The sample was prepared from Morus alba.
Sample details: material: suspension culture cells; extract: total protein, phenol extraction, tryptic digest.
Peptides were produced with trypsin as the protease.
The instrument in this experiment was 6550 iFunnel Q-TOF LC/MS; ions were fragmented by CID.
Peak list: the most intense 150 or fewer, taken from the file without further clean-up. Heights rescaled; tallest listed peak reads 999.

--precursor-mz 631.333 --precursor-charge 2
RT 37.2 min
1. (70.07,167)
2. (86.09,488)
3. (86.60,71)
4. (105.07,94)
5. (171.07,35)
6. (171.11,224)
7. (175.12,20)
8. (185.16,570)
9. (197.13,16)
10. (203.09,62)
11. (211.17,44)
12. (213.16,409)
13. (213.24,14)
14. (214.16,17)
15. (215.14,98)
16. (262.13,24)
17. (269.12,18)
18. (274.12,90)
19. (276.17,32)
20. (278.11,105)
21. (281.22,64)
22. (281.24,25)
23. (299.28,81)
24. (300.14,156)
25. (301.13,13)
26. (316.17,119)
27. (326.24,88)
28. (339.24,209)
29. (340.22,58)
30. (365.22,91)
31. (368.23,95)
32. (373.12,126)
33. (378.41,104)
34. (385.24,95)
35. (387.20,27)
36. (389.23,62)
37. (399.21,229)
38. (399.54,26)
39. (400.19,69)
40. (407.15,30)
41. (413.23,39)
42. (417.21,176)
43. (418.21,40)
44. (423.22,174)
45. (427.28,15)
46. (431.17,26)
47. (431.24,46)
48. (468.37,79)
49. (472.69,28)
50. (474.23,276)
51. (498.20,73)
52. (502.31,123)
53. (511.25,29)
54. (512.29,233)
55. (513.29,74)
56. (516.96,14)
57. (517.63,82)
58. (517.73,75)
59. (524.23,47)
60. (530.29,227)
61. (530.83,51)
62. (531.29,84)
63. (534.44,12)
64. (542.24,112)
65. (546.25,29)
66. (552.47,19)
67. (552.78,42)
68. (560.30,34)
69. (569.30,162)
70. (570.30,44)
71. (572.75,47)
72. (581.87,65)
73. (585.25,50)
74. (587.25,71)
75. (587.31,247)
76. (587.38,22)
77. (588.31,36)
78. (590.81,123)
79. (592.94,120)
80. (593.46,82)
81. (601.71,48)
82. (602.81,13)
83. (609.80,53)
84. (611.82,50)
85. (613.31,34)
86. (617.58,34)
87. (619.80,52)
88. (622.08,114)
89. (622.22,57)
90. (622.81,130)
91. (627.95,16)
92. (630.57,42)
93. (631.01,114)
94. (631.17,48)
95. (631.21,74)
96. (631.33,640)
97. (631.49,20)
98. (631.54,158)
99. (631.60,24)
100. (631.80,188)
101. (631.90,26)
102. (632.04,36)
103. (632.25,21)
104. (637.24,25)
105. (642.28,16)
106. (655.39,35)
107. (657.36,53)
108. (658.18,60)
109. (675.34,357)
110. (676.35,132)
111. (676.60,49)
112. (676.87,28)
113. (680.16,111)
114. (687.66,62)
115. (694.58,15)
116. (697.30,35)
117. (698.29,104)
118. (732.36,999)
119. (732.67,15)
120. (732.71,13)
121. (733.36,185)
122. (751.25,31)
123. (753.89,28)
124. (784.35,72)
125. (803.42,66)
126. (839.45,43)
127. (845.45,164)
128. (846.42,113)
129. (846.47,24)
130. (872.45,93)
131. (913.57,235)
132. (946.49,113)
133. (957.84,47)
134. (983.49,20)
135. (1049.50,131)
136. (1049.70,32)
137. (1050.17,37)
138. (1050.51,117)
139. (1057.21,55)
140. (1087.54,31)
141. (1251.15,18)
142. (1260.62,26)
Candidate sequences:
#1 IVCTIGPSTNTR (confidence 99%)
Formula: C52H92N16O18S
Calculated mass: 1260.6496 Da
Measured neutral mass: 1260.651 Da
Order taken from the database: I1-V2, P7-T9
Matched peaks: 70.07 imm P; 86.09 imm L/I; 171.11 internal IG; 175.12 y1; 185.16 a2; 203.09 internal VC; 213.16 b2; 276.17 y2; 316.17 b3; 399.21 b4-H2O; 417.21 b4; 474.23 y4-NH3; 512.29 b5-H2O; 513.29 b5-H2O M+1; 530.29 b5; 531.29 b5 M+1; 587.31 b6; 588.31 b6 M+1; 622.81 precursor-NH3++; 631.33 precursor++; 675.34 y6; 732.36 y7; 733.36 y7 M+1; 845.45 y8; 872.45 b9; 946.49 y9; 1049.50 y10; 1050.51 y10 M+1; 1087.54 b11